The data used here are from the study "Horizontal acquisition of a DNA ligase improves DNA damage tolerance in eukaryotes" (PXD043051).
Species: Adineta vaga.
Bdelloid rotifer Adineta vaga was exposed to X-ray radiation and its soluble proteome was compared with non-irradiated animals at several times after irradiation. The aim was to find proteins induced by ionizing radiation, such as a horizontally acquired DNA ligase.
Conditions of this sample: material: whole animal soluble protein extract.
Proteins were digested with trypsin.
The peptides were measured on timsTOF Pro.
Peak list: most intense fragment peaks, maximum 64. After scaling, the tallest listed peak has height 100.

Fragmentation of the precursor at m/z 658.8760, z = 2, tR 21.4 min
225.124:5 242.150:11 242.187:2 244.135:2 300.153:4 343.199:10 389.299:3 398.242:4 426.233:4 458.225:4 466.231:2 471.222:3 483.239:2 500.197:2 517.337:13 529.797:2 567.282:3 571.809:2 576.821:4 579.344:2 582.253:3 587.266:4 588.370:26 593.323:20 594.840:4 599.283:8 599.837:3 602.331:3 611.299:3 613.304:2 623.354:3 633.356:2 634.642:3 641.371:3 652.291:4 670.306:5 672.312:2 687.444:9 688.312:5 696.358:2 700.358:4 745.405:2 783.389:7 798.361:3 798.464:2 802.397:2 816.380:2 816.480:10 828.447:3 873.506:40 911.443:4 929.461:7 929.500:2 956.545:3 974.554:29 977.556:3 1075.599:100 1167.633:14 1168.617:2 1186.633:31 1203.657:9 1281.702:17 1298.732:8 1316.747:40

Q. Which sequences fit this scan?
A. LQTTGEVAELKK
Est. probability: 99%
Next best: none

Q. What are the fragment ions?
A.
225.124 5 b2-NH3
242.150 11 b2
242.187 2 int. LK
244.135 2 ?
300.153 4 ?
343.199 10 b3
389.299 3 ?
398.242 4 ?
426.233 4 b4-H2O
458.225 4 ?
466.231 2 ?
471.222 3 ?
483.239 2 ?
500.197 2 ?
517.337 13 y4
529.797 2 y10-NH3++
567.282 3 ?
571.809 2 ?
576.821 4 b11-H2O++
579.344 2 ?
582.253 3 ?
587.266 4 ?
588.370 26 y5
593.323 20 y11-H2O++
594.840 4 ?
599.283 8 ?
599.837 3 ?
602.331 3 y11++
611.299 3 ?
613.304 2 ?
623.354 3 ?
633.356 2 ?
634.642 3 ?
641.371 3 ?
652.291 4 ?
670.306 5 ?
672.312 2 ?
687.444 9 y6
688.312 5 ?
696.358 2 ?
700.358 4 ?
745.405 2 ?
783.389 7 b8-NH3
798.361 3 ?
798.464 2 y7-H2O
802.397 2 ?
816.380 2 ?
816.480 10 y7
828.447 3 ?
873.506 40 y8
911.443 4 b9-H2O
929.461 7 b9
929.500 2 ?
956.545 3 y9-H2O
974.554 29 y9
977.556 3 ?
1075.599 100 y10
1167.633 14 ?
1168.617 2 ?
1186.633 31 y11-NH3
1203.657 9 y11
1281.702 17 ?
1298.732 8 ?
1316.747 40 precursor